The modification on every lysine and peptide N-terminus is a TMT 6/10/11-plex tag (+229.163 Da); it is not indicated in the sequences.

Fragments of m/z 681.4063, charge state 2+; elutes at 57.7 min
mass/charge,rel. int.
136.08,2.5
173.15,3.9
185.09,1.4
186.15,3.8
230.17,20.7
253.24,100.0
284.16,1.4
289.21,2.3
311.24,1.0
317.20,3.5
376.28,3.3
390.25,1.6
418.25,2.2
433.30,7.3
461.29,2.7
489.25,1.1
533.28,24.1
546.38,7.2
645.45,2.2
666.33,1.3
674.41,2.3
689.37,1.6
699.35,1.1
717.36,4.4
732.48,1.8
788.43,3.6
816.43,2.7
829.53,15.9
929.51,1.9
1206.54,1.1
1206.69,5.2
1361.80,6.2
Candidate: STDPSVLGK
Confidence: 0.99
Calculated mass: 1360.7968 Da | Intensity explained: 48% | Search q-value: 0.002 | Source protein: Transcription factor HES-1 (HES1, Q14469) | Taxon: Homo sapiens | Order taken from the database: none
Fragment assignments: {"533.28": "b(3)+", "230.17": "intact tag", "829.53": "y(6)+", "433.30": "y(2)+", "546.38": "y(3)+", "1361.80": "precursor+", "717.36": "b(5)+", "788.43": "a(6)+", "317.20": "b(1)+", "376.28": "y(1)+", "816.43": "b(6)+", "289.21": "a(1)+", "645.45": "y(4)+", "418.25": "b(2)+", "929.51": "b(7)+", "732.48": "y(5)+", "390.25": "a(2)+", "689.37": "a(5)+", "284.16": "PSV internal", "699.35": "b(5)-H2O+"}

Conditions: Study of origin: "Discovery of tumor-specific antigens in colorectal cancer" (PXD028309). In terms of species, the sample is from Homo sapiens. The sample: material: colon tissue (tumor and matched normal adjacent tissue); clinical group: colorectal cancer patient; extract: MHC class I immunoprecipitation (W6/32); tmt channels: normal adjacent tissue (126) and tumor (127N). For digestion, trypsin was used. MS/MS acquired on Orbitrap Exploris 480.